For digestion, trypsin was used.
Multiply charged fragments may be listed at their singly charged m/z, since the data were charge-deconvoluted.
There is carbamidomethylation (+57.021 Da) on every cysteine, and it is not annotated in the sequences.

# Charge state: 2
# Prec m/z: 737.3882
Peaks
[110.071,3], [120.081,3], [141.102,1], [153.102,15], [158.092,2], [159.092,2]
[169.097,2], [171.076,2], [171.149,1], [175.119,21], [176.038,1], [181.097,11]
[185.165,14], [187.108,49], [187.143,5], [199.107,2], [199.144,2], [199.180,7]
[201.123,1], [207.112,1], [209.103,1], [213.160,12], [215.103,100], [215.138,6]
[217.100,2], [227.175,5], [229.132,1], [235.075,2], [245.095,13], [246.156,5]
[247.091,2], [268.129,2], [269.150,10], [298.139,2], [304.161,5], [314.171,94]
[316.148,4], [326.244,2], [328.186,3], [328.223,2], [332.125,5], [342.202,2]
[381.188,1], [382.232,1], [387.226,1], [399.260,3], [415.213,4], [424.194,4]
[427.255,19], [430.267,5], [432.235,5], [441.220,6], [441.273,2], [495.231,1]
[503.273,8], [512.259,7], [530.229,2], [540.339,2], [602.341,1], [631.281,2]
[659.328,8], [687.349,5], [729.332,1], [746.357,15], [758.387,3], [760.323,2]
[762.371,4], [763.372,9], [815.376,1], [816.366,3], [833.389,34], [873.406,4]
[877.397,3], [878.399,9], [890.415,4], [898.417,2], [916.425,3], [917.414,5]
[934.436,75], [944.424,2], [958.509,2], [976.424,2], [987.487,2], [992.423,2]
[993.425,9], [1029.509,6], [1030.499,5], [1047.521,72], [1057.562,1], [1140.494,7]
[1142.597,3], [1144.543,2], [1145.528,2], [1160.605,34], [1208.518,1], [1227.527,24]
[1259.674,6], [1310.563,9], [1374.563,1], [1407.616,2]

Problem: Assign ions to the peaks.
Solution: 175.119: y1, 304.161: y2, 441.220: y3, 512.259: y4, 659.328: y5, 746.357: y6, 833.389: y7, 934.436: y8, 1047.521: y9, 1160.605: y10, 1259.674: y11, 215.103: b2, 314.171: b3, 427.255: b4, 540.339: b5, 158.092: y1-NH3, 424.194: y3-NH3, 495.231: y4-NH3, 729.332: y6-NH3, 815.376: y7-H2O, 816.366: y7-NH3, 916.425: y8-H2O, 917.414: y8-NH3, 1029.509: y9-H2O, 1030.499: y9-NH3, 1142.597: y10-H2O, 187.108: a2, 399.260: a4, 171.149: internal VV-CO, 185.165: internal VI-CO, 187.143: internal LT-CO, 199.144: internal VV, 199.180: internal IL-CO, 209.103: internal AH, 213.160: internal VI, 215.138: internal LT, 227.175: internal IL, 326.244: internal VIL, 328.223: internal ILT, 110.071: imm(H), 120.081: imm(F)

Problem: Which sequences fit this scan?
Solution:
- DVVILTSSFAHER, probability 0.99

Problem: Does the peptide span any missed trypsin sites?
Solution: No.